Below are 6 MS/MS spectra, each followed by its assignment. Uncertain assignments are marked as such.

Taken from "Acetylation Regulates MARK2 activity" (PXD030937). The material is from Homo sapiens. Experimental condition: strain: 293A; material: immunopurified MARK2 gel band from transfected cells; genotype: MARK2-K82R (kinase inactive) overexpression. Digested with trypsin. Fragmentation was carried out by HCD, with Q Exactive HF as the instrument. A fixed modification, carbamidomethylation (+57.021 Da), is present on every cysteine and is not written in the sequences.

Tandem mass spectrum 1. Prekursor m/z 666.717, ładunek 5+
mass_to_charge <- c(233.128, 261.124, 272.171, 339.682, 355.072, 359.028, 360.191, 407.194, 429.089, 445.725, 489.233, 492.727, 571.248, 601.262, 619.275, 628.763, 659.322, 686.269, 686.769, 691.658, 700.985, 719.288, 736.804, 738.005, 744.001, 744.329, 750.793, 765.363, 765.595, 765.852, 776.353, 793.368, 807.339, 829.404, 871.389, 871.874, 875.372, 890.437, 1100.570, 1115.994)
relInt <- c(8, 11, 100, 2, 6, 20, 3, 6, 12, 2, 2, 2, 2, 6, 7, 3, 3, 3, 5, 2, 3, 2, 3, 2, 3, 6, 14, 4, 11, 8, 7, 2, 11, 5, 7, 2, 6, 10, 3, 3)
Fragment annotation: 233.128 [internal-PY-28], 261.124 [internal-PY], 272.171 [y2], 339.682 [y5^2], 360.191 [internal-PYV], 407.194 [internal-DYK], 445.725 [y7^2], 489.233 [internal-PYVE], 571.248 [b9^2], 619.275 [internal-PDYKD], 628.763 [b10^2], 686.269 [b11^2], 700.985 [b17^3], 719.288 [b5], 744.001 [b18^3], 744.329 [b18^3 iso1], 750.793 [b12^2], 776.353 [b19^3], 807.339 [b13^2], 871.389 [b14^2], 875.372 [b7], 890.437 [y7], 1100.570 [y9]
Candidates, best first:
1. DRWM[+15.9949]NVGHEDDELKPYVEPLPDYKDPR - 95%
Calculated mass: 3328.5459 Da
Explained intensity: 69%

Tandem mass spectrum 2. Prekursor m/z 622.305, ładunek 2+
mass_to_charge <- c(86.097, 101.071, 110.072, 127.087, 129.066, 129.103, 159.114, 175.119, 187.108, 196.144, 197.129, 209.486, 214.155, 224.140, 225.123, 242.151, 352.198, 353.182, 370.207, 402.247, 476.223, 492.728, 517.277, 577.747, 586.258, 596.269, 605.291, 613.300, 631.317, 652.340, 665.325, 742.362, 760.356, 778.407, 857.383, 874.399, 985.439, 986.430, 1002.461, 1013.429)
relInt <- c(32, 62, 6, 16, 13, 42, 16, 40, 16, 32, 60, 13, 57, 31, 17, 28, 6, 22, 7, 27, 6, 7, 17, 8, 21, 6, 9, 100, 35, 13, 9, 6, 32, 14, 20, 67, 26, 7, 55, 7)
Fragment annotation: 86.097 [immonium L/I], 101.071 [a1], 175.119 [y1], 214.155 [a2], 224.140 [b2-18], 225.123 [b2-17], 242.151 [b2], 352.198 [b3-18], 353.182 [b3-17], 370.207 [b3], 402.247 [y3], 492.728 [y8-18^2], 517.277 [y4], 596.269 [b5-17], 613.300 [b5], 631.317 [y5], 742.362 [y6-18], 760.356 [y6], 857.383 [y7-17], 874.399 [y7], 985.439 [y8-17], 1002.461 [y8]
Candidates, best first:
1. QLQNENDNLR - 99%
Calculated mass: 1242.5953 Da
Explained intensity: 69%

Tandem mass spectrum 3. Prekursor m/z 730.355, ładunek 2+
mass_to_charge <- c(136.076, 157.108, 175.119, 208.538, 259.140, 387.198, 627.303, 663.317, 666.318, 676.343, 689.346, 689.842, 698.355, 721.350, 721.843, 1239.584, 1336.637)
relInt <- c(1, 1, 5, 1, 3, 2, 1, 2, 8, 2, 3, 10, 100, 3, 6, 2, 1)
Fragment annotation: 136.076 [immonium Y], 157.108 [y1-18], 175.119 [y1], 259.140 [y2-17], 387.198 [b3], 627.303 [y5], 698.355 [prec-64^2], 721.350 [prec-18^2], 721.843 [prec-17^2]
Candidates, best first:
1. RTELM[+15.9949]VSMGYTR - 75%
2. RTELMVSM[+15.9949]GYTR - 15%

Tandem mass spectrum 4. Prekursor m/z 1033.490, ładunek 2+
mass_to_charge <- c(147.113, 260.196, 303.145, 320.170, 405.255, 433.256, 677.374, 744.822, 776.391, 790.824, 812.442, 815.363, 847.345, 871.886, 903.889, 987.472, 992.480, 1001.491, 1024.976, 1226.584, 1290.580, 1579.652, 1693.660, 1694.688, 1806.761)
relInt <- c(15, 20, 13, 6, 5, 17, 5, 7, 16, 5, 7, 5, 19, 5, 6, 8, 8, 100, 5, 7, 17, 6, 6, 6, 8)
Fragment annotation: 147.113 [y1], 260.196 [y2], 303.145 [b2-17], 320.170 [b2], 405.255 [a3], 433.256 [b3], 677.374 [b5], 776.391 [y6], 847.345 [b13^2], 903.889 [b14^2], 987.472 [b7], 992.480 [y8], 1001.491 [prec-64^2], 1024.976 [prec-17^2], 1226.584 [b10-64], 1290.580 [b10], 1579.652 [b12], 1806.761 [b14]
Candidates, best first:
1. YRIPFYM[+15.9949]STDCENLLK - 99%
Calculated mass: 2064.9649 Da
Explained intensity: 88%

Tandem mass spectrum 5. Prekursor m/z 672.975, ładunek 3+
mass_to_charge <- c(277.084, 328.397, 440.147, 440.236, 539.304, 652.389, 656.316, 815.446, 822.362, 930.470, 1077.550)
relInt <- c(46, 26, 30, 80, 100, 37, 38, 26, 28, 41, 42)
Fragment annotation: 277.084 [b2], 440.147 [b3], 440.236 [y4], 539.304 [y5], 652.389 [y6], 815.446 [y7], 930.470 [y8], 1077.550 [y9]
Candidates, best first:
1. M[+15.9949]EYASGGEVFDYLVAHGR - 90%
Calculated mass: 2015.9047 Da
Explained intensity: 81%

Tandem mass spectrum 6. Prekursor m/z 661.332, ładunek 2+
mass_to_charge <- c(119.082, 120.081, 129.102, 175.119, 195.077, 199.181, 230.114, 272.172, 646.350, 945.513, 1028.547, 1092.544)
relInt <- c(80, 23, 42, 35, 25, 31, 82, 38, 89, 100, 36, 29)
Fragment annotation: 175.119 [y1], 230.114 [b2], 646.350 [y5], 945.513 [y7], 1028.547 [y8-64], 1092.544 [y8]
Candidates, best first:
1. TQM[+15.9949]WLTEQLR - 90%
Calculated mass: 1320.6496 Da
Explained intensity: 61%